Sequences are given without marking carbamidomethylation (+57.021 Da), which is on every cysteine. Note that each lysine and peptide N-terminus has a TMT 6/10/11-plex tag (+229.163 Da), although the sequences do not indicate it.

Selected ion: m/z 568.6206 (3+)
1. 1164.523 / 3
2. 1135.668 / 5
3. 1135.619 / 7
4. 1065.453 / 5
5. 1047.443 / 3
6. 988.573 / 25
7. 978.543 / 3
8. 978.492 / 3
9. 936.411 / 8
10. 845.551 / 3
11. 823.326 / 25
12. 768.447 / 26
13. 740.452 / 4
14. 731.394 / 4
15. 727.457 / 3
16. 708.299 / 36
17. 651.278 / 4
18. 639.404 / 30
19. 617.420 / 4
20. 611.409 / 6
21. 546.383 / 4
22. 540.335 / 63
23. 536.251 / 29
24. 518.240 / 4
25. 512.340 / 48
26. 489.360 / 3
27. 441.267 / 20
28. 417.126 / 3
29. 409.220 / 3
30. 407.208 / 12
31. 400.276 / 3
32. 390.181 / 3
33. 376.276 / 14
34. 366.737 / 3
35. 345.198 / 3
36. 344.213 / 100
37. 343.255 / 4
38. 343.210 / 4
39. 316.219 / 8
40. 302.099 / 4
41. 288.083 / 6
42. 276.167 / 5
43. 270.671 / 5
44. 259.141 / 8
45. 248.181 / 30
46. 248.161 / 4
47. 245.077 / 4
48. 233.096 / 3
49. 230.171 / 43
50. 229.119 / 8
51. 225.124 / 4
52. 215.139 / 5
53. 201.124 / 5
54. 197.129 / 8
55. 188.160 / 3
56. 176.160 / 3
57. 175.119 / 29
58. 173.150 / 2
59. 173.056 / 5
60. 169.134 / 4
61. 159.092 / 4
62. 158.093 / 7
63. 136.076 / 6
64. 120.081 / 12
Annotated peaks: 158.09 = y1-NH3, 169.13 = internal PV-CO, 173.06 = internal DG, 175.12 = y1, 197.13 = internal PV, 201.12 = internal VE-CO, 229.12 = internal VE, 230.17 = whole tag, 233.10 = internal MT, 245.08 = internal DE, 259.14 = y2-NH3, 276.17 = y2, 288.08 = internal DGD, 302.10 = internal GDE, 316.22 = a1, 344.21 = b1, 390.18 = y3-NH3, 407.21 = y3, 417.13 = internal DGDE, 441.27 = b2, 512.34 = a3, 518.24 = y4-H2O, 536.25 = y4, 540.34 = b3, 611.41 = a4, 639.40 = b4, 651.28 = y5, 708.30 = y6, 740.45 = a5, 768.45 = b5, 823.33 = y7, 936.41 = y8, 978.54 = b7-H2O, 1047.44 = y9-H2O, 1065.45 = y9, 1164.52 = y10
Likeliest peptide: NPVVELDGDEMTR, probability 0.99
Molecular formula: C68[13C]4H119N18[15N]O26S | Precursor error: +0.0 ppm | Matched intensity: 77% | Cleavages seen: 12 of 12 | Residues the ladder does not order: none

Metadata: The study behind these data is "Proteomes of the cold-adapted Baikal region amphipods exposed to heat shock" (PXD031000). Sample details: organism: Eulimnogammarus verrucosus; material: whole body; mixed conditions: heat shock (24.6 °C, 24 h), control 6 °C before and after exposition, pooled reference. Proteins were subjected to digestion with trypsin. Instrument used: Q Exactive. Fragment peaks have been charge-reduced to 1+ wherever their charge could be determined.